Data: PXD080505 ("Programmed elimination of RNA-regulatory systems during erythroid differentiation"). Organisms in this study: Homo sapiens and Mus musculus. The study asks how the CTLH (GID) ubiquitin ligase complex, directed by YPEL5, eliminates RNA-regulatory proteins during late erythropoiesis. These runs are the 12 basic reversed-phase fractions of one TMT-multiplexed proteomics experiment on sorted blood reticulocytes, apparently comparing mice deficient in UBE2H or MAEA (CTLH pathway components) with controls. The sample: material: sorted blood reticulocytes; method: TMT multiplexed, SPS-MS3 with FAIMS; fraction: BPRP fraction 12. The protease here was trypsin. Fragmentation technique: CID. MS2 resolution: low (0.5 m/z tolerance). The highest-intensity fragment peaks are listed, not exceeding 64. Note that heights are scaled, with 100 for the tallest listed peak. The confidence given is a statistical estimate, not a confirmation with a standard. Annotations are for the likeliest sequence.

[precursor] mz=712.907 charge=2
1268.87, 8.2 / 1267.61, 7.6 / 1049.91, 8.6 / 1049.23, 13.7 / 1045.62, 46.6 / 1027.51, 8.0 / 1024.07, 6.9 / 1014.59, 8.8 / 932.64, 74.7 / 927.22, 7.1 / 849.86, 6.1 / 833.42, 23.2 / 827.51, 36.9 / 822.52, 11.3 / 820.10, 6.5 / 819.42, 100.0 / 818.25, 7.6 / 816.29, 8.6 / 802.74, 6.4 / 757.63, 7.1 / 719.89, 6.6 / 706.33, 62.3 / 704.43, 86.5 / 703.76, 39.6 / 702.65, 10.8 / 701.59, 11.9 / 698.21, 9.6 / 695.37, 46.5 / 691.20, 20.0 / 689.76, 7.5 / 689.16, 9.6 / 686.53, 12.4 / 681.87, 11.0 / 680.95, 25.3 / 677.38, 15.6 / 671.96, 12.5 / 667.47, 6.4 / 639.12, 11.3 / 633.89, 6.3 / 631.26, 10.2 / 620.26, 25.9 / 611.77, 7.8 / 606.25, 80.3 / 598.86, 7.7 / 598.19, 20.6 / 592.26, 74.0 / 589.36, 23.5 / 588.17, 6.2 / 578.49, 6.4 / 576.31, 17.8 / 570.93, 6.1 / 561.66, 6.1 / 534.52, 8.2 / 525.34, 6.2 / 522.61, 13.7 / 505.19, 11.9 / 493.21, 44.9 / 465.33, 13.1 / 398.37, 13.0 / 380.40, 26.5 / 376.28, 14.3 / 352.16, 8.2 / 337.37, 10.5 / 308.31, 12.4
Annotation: 376.28 is y(1) +K[TMT6plex] | 505.19 is y(2) +E | 592.26 is y(3) +S | 706.33 is y(4) +N | 819.42 is y(5) +L | 932.64 is y(6) +L | 1045.62 is y(7) +L | 620.26 is y(9)^2+ +GH | 677.38 is y(10)^2+ +N | 493.21 is b(5) | 606.25 is b(6) +L | 833.42 is b(8) +LN | 525.34 is b(10)^2+ +SE | 588.17 is b(6)-18 | 589.36 is b(6)-17 | 352.16 is a(4) | 703.76 is parent-18^2+
Putative peptide: ANGHLLLNSEK[TMT6plex] (0.99)
PTMs: a TMT 6/10/11-plex tag on K11
Monoisotopic mass: 1423.7986 Da
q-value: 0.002